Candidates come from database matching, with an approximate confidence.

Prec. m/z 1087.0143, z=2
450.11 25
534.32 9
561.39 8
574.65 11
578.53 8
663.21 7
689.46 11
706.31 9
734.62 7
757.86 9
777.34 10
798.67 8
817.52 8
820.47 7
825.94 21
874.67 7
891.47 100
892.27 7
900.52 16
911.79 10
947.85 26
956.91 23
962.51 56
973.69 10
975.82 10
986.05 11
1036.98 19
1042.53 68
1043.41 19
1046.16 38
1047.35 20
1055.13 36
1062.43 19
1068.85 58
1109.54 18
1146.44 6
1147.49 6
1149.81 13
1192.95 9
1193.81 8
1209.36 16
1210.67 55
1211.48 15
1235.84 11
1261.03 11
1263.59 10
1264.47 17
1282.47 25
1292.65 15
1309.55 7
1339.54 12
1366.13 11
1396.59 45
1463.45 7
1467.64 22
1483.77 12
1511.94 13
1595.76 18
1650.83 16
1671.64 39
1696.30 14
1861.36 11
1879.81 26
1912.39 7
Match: FLIQC(cam)DWTM(ox)AGQQQGVFK, 99%
Modifications: carbamidomethylation on C5 and oxidation on M9
Monoisotopic mass: 2172.0132 Da
Intensity explained: 46%
Bonds covered: 13 of 17
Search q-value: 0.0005
Order not shown by the fragments: F1-L2, C5-D6, G15-V16, F17-K18
Marked peaks: 450.11 y4, 561.39 y5-NH3, 578.53 y5, 689.46 y6-NH3, 706.31 y6, 777.34 b6, 817.52 y7-NH3, 874.67 y8-NH3, 891.47 y8, 900.52 y15 2+, 956.91 y16 2+, 962.51 y9, 1109.54 y10, 1210.67 y11, 1264.47 b10-H2O, 1282.47 b10, 1339.54 b11, 1396.59 y12, 1467.64 b12, 1595.76 b13, 1671.64 y14, 1879.81 b16

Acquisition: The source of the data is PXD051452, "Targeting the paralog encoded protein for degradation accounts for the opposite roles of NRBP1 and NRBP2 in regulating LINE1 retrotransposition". The material is from Homo sapiens. The sample: strain: MCF-7; material: cells; extract: immunoprecipitate, in-gel trypsin digest. Digested with trypsin. Fragments were measured at unit resolution, so match them within 0.5 m/z.